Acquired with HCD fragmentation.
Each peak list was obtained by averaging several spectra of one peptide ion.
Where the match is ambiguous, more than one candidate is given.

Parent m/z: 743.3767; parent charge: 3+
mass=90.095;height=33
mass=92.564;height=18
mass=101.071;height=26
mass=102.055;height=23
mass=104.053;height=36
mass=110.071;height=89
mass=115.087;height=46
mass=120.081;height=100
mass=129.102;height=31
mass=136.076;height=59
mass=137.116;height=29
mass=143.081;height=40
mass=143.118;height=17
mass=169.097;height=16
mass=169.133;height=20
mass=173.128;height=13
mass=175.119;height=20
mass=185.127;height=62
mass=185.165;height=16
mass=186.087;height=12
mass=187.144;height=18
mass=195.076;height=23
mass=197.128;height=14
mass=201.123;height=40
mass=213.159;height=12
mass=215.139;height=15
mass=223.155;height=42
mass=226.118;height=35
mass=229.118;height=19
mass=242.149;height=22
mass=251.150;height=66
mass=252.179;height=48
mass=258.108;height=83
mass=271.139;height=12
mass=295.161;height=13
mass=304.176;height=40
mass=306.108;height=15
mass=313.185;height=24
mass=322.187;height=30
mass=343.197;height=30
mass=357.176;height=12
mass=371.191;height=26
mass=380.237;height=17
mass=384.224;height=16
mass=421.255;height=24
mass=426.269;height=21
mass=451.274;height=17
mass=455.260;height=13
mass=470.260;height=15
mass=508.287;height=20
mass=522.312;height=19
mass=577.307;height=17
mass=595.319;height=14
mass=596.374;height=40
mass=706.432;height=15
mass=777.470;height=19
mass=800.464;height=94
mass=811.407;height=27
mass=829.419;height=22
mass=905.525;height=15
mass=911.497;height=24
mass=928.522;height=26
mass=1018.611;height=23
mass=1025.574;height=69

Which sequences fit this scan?
HLAVSSFSMENPQGFGLLQR[Label:13C(6)15N(4)] (99%)

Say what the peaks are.
185.127: y1, 313.185: y2, 426.269: y3, 596.374: y5, 800.464: y7, 928.522: y8, 1025.574: y9, 251.150: b2, 322.187: b3, 421.255: b4, 508.287: b5, 595.319: b6, 829.419: b8, 911.497: y8-NH3, 304.176: b3-H2O, 577.307: b6-H2O, 811.407: b8-H2O, 223.155: a2, 186.087: int(QG), 226.118: int(PQ), 242.149: int(LQ), 101.071: imm Q, 102.055: imm E, 104.053: imm M, 110.071: imm H, 120.081: imm F

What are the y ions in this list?
y1, y2, y3, y5, y7, y8 and y9.

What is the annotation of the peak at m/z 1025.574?
m/z 1025.574: y9, the last 9 residues (PQGFGLLQR), charge 1+.